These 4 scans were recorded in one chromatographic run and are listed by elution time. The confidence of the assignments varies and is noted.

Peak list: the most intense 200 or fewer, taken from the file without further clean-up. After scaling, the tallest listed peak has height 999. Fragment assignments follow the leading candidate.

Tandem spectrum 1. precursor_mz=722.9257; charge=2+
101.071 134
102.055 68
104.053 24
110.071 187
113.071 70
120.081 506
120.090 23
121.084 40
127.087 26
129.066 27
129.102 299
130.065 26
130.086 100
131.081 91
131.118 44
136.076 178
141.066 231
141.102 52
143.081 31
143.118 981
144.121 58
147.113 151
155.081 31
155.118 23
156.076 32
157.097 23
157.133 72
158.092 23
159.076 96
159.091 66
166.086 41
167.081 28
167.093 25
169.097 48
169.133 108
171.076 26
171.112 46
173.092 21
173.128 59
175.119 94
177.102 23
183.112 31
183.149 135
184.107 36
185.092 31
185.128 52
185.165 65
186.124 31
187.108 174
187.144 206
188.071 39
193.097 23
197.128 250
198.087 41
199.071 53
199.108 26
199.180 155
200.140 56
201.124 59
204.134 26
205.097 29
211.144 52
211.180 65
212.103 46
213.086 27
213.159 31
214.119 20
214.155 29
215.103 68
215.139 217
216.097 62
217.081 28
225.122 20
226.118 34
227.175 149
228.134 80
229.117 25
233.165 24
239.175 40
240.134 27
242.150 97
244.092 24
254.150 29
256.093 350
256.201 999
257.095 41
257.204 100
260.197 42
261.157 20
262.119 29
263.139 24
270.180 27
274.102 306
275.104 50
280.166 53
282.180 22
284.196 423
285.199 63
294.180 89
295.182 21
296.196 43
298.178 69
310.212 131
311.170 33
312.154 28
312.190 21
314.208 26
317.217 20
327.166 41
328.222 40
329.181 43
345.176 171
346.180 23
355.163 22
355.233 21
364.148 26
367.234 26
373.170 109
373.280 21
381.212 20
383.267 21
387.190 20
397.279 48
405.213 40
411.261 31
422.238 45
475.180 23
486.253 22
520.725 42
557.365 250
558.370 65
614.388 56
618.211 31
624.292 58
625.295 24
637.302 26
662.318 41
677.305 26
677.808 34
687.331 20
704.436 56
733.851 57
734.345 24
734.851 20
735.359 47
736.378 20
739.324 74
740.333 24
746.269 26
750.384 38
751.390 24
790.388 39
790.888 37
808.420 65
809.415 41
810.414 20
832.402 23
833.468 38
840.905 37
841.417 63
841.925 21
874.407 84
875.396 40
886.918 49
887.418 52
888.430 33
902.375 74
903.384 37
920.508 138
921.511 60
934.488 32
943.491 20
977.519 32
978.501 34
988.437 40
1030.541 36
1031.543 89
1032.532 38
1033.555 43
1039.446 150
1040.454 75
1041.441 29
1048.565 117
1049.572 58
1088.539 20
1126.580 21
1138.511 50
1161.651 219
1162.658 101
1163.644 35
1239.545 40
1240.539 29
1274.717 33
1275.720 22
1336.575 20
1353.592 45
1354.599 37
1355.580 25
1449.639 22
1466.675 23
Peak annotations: 147.113 is y1, 260.197 is y2, 373.280 is y3, 557.365 is y5, 704.436 is y6, 833.468 is y7, 920.508 is y8, 1048.565 is y9, 1161.651 is y10, 171.112 is b1, 284.196 is b2, 397.279 is b3, 129.102 is y1-H2O, 130.086 is y1-NH3, 1031.543 is y9-NH3, 143.118 is a1, 256.201 is a2, 280.166 is internal-PSL-H2O, 296.196 is internal-SLL-H2O, 298.178 is internal-PSL, 311.170 is internal-IQS-H2O, 314.208 is internal-SLL, 329.181 is internal-IQS, 355.233 is internal-LIQ, 364.148 is internal-SEF, 411.261 is internal-PSLL, 101.071 is imm Q, 102.055 is imm E, 120.081 is imm F, 121.084 is imm F iso1, 144.121 is a1 iso1, 257.204 is a2 iso1, 285.199 is b2 iso1, 558.370 is y5 iso1, 921.511 is y8 iso1, 1049.572 is y9 iso1, 1162.658 is y10 iso1
Hits: {"[+57.0215]-LLIQSEFPSLLK": "probable"}

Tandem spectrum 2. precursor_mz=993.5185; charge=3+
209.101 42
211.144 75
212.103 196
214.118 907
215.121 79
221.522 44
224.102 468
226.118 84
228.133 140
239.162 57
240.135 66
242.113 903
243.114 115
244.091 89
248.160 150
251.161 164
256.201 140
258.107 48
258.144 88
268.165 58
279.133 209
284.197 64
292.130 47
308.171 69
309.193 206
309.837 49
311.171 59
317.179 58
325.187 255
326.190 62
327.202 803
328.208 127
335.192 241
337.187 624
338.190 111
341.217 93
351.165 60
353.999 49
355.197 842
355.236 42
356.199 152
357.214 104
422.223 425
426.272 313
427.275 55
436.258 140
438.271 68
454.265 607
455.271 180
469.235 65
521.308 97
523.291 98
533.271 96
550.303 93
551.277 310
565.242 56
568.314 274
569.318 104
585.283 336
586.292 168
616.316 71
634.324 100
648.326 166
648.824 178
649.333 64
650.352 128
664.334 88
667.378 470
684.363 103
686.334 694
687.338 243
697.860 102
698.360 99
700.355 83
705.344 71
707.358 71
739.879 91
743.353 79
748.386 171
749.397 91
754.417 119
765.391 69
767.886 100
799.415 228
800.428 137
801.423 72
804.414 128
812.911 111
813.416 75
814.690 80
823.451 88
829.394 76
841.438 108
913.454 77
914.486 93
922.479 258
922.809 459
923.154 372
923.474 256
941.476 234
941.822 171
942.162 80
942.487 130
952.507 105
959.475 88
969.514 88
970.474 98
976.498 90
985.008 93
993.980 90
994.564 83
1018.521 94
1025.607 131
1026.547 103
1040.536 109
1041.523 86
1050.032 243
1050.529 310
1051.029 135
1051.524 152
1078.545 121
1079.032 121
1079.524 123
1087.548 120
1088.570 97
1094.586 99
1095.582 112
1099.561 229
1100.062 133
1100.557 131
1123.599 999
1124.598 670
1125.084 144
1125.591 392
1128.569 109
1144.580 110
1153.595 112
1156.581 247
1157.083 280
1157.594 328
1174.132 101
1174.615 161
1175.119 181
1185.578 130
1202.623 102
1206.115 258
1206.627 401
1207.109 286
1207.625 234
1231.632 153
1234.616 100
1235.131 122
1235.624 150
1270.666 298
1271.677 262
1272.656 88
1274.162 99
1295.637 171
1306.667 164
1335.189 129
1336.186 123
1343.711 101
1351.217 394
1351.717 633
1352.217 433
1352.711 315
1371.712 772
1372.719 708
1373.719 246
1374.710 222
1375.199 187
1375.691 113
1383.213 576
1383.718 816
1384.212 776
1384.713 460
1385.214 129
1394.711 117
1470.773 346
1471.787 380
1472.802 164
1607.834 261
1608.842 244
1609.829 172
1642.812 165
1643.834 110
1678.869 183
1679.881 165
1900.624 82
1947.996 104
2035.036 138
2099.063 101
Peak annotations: 248.160 is y2, 335.192 is y3, 422.223 is y4, 585.283 is y5, 686.334 is y6, 799.415 is y7, 1026.547 is y9, 1123.599 is y10, 1270.666 is y11, 1470.773 is y13, 1678.869 is y15, 2099.063 is y19, 1050.032 is y19^2+, 1099.561 is y20^2+, 1156.581 is y21^2+, 1206.115 is y22^2+, 1383.213 is y26^2+, 922.479 is y26^3+, 214.118 is b2, 311.171 is b3, 568.314 is b6, 667.378 is b7, 1607.834 is b16, 804.414 is b16^2+, 317.179 is y3-H2O, 2035.036 is y19-CH4SO, 1041.523 is y19-NH3^2+, 1351.217 is y26-CH4SO^2+, 550.303 is b6-H2O, 224.102 is internal-PGS-H2O, 240.135 is internal-GSI-H2O, 242.113 is internal-PGS, 258.144 is internal-GSI, 308.171 is internal-VAH, 325.187 is internal-PNL, 327.202 is internal-IVN, 341.217 is internal-NLI, 355.197 is internal-PGSI, 357.214 is internal-GSIV, 426.272 is internal-IVNV, 438.271 is internal-PNLI, 454.265 is internal-PGSIV, 215.121 is b2 iso1, 243.114 is internal-PGS iso1, 326.190 is internal-PNL iso1, 328.208 is internal-IVN iso1, 356.199 is internal-PGSI iso1, 427.275 is internal-IVNV iso1, 455.271 is internal-PGSIV iso1, 569.318 is b6 iso1, 687.338 is y6 iso1, 922.809 is y26^3+ iso1, 1050.529 is y19^2+ iso1, 1051.029 is y19^2+ iso2, 1051.524 is y19^2+ iso3, 1100.062 is y20^2+ iso1, 1100.557 is y20^2+ iso2, 1124.598 is y10 iso1, 1157.083 is y21^2+ iso1, 1157.594 is y21^2+ iso2, 1206.627 is y22^2+ iso1, 1271.677 is y11 iso1, 1351.717 is y26-CH4SO^2+ iso1, 1352.217 is y26-CH4SO^2+ iso2, 1352.711 is y26-CH4SO^2+ iso3, 1383.718 is y26^2+ iso1, 1384.212 is y26^2+ iso2, 1384.713 is y26^2+ iso3, 1471.787 is y13 iso1, 1472.802 is y13 iso2, 1608.842 is b16 iso1, 1679.881 is y15 iso1
Hits: {"[+57.0215]-GVPGSIVNVSSM[+15.9949]VAHVTFPNLITYSSTK": "possible"}

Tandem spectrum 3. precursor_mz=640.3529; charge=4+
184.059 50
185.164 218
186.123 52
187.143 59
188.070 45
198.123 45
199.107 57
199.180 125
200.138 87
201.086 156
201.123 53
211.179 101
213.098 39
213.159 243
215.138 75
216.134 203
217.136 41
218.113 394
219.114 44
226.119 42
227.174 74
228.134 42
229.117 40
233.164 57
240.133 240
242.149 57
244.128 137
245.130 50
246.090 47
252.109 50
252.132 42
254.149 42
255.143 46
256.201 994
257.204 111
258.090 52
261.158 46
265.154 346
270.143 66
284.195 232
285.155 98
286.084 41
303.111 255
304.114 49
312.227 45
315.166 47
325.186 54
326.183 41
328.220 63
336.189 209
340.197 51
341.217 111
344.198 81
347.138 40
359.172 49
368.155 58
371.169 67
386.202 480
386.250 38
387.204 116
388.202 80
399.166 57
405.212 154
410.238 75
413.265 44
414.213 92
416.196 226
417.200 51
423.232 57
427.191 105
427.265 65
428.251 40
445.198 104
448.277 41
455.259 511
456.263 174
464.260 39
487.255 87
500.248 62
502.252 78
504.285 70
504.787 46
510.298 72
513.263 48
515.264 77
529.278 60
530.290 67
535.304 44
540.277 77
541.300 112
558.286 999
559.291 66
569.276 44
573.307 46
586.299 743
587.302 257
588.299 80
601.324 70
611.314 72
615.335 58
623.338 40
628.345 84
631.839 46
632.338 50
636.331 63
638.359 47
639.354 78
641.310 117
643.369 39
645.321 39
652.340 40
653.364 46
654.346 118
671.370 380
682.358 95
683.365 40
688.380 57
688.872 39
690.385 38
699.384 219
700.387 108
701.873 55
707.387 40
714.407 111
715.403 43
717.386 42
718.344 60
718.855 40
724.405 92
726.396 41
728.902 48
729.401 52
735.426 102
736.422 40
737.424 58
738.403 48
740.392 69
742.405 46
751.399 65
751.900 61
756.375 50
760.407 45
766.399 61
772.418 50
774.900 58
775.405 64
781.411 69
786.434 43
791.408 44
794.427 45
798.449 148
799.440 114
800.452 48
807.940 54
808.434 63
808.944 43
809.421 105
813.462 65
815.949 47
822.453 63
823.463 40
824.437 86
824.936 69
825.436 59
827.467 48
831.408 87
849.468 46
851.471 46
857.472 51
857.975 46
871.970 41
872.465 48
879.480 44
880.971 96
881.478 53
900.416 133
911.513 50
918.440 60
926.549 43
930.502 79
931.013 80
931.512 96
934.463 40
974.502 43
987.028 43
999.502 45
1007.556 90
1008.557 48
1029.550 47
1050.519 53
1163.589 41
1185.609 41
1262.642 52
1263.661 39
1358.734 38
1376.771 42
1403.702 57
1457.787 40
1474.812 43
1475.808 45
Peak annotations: no ion series assigned
Hits: no peptide assigned

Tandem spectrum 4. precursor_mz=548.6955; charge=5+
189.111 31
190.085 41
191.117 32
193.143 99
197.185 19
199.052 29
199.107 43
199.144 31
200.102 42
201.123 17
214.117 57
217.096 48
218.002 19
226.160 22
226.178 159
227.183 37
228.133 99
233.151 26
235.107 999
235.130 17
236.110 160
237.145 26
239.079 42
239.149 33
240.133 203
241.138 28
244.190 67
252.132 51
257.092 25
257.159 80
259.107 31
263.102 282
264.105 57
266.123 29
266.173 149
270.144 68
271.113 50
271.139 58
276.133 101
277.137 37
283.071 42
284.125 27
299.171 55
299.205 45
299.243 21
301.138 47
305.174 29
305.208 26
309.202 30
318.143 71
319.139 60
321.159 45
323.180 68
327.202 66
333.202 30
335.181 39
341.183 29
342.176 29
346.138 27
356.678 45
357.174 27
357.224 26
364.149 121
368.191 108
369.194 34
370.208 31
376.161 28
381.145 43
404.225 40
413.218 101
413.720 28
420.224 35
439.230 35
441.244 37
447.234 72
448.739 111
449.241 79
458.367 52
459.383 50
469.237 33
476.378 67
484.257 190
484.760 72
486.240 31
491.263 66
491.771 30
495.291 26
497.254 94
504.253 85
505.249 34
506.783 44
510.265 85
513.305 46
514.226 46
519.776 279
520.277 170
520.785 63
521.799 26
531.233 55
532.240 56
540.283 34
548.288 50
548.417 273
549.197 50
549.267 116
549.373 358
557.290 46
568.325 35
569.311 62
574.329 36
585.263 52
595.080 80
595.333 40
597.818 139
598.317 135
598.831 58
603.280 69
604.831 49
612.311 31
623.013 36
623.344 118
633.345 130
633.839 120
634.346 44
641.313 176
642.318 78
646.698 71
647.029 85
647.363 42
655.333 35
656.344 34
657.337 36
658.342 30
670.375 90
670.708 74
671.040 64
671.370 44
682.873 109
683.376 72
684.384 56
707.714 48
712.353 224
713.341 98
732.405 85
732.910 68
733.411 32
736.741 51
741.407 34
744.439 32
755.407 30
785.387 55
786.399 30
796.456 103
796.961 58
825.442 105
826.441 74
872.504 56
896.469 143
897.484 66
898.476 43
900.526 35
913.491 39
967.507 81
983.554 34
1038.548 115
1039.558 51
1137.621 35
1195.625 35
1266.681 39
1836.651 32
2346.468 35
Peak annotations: 319.139 is y2, 447.234 is y3, 641.313 is y4, 321.159 is y4^2+, 712.353 is y5, 356.678 is y5^2+, 825.442 is y6, 413.218 is y6^2+, 896.469 is y7, 448.739 is y7^2+, 967.507 is y8, 484.257 is y8^2+, 323.180 is y8^3+, 1038.548 is y9, 519.776 is y9^2+, 1137.621 is y10, 569.311 is y10^2+, 597.818 is y11^2+, 633.345 is y12^2+, 682.873 is y13^2+, 732.405 is y14^2+, 796.456 is y15^2+, 623.013 is y17^3+, 646.698 is y18^3+, 670.375 is y19^3+, 736.741 is y21^3+, 263.102 is b2, 364.149 is b3, 532.240 is b5, 603.280 is b6, 346.138 is b3-H2O, 514.226 is b5-H2O, 585.263 is b6-H2O, 913.491 is b19-H2O^2+, 235.107 is a2, 199.107 is internal-TP, 199.144 is internal-VV, 200.102 is internal-AQ, 214.117 is internal-AAA, 228.133 is internal-VAG, 240.133 is internal-PAA, 252.132 is internal-TPA-H2O, 257.159 is internal-QK, 266.123 is internal-AH[+57.0215], 270.144 is internal-TPA, 271.139 is internal-AAQ, 276.133 is internal-FQ, 299.171 is internal-AGVA, 327.202 is internal-VVAG, 341.183 is internal-TPAA, 342.176 is internal-AAQA, 368.191 is internal-PAAQ, 404.225 is internal-FQK, 439.230 is internal-PAAQA, 510.265 is internal-PAAQAA, 236.110 is a2 iso1, 241.138 is internal-PAA iso1, 264.105 is b2 iso1, 277.137 is internal-FQ iso1, 369.194 is internal-PAAQ iso1, 413.720 is y6^2+ iso1, 449.241 is y7^2+ iso1, 484.760 is y8^2+ iso1, 520.277 is y9^2+ iso1, 598.317 is y11^2+ iso1, 642.318 is y4 iso1, 647.029 is y18^3+ iso1, 647.363 is y18^3+ iso2, 670.708 is y19^3+ iso1, 671.040 is y19^3+ iso2, 671.370 is y19^3+ iso3, 683.376 is y13^2+ iso1, 732.910 is y14^2+ iso1, 733.411 is y14^2+ iso2, 796.961 is y15^2+ iso1, 826.441 is y6 iso1, 1039.558 is y9 iso1
Hits: {"DFTPAAQAAFQKVVAGVAAALAH[+57.0215]KYH": "likely", "DFTPAAQAAFQKVVAGVAAALAHK[+57.0215]YH": "unlikely"}

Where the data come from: Runs compare knockout and wild-type samples across two acquisition batches. The later batch pairs liver and lung samples from individual knockout and wild-type animals; the earlier batch splits samples into H and L groups. The sample: material: lung. Digest: trypsin. Fragmentation mode: HCD.